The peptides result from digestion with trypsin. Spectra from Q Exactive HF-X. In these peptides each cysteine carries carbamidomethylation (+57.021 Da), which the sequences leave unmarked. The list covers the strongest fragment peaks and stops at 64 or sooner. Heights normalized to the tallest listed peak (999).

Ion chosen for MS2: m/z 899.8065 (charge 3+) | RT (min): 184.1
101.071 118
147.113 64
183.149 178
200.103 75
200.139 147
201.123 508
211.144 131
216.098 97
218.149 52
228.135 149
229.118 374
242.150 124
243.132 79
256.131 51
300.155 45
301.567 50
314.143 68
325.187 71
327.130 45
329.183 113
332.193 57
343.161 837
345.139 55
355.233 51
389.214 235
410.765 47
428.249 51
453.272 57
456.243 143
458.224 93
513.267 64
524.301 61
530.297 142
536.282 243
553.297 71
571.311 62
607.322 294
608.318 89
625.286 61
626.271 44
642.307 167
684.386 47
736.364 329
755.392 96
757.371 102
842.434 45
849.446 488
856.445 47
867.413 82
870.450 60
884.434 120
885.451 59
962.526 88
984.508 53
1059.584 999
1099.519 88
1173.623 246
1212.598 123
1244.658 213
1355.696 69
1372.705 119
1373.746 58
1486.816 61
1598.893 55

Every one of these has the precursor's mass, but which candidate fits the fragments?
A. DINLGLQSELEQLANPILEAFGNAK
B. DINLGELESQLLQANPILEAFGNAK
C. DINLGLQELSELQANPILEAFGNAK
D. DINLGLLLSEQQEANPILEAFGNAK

B
Matches (b and y ions) = 18 for A, 24 for B, 19 for C and 17 for D.

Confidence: very strong
Assignments: 101.07 (Imm-Q), 147.11 (y1), 183.15 (PI-CO internal), 200.10 (QA internal), 200.14 (y2-H2O), 201.12 (a2), 211.14 (PI internal), 216.10 (SQ internal), 218.15 (y2), 228.14 (IN internal), 229.12 (b2), 242.15 (QL internal), 243.13 (EL internal), 300.16 (LGE internal), 314.14 (QAN internal), 325.19 (NPI internal), 327.13 (ESQ-H2O internal), 329.18 (SQL internal), 332.19 (y3), 343.16 (b3), 345.14 (ESQ internal), 355.23 (QLL internal), 389.21 (y4), 428.25 (a4), 453.27 (PILE internal), 456.24 (b4), 458.22 (LESQ internal), 513.27 (b5), 530.30 (y10++), 536.28 (y5), 607.32 (y6), 625.29 (b6-NH3), 642.31 (b6), 736.36 (y7), 755.39 (b7), 849.45 (y8), 856.45 (a8), 867.41 (b8-NH3), 884.43 (b8), 962.53 (y9), 1059.58 (y10), 1099.52 (b10), 1173.62 (y11), 1212.60 (b11), 1244.66 (y12), 1355.70 (y13-NH3), 1372.71 (y13), 1598.89 (y15)